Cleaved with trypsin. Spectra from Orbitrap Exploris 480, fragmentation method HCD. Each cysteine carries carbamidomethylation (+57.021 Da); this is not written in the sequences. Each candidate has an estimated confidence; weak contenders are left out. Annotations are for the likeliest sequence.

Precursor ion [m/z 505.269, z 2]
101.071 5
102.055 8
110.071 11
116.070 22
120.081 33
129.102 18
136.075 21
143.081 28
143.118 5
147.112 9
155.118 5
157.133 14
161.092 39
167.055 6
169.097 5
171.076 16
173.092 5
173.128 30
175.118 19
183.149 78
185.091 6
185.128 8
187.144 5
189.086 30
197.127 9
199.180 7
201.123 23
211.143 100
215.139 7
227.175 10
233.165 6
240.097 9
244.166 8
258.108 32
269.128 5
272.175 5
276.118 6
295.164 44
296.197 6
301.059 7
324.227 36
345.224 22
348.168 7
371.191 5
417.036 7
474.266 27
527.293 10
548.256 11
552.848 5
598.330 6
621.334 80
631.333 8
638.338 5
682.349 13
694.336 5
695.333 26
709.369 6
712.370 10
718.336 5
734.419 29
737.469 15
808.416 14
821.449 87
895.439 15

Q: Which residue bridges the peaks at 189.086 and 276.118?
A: The peaks are 87.032 apart, matching serine (S) with residue mass 87.032.

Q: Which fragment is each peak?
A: 102.055 (imm. E); 120.081 (imm. F); 161.092 (a2); 171.076 (b2-H2O); 175.118 (y1); 189.086 (b2); 258.108 (b3-H2O); 276.118 (b3); 345.224 (y3); 371.191 (b4-H2O); 474.266 (y4); 621.334 (y5); 734.419 (y6); 821.449 (y7)

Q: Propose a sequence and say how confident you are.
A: STSLFEGLR
Match confidence: firm
Lower-ranked matches: none

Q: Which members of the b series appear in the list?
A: b2 and b3.

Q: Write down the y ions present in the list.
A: y1, y3, y4, y5, y6 and y7.

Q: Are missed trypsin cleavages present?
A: Zero.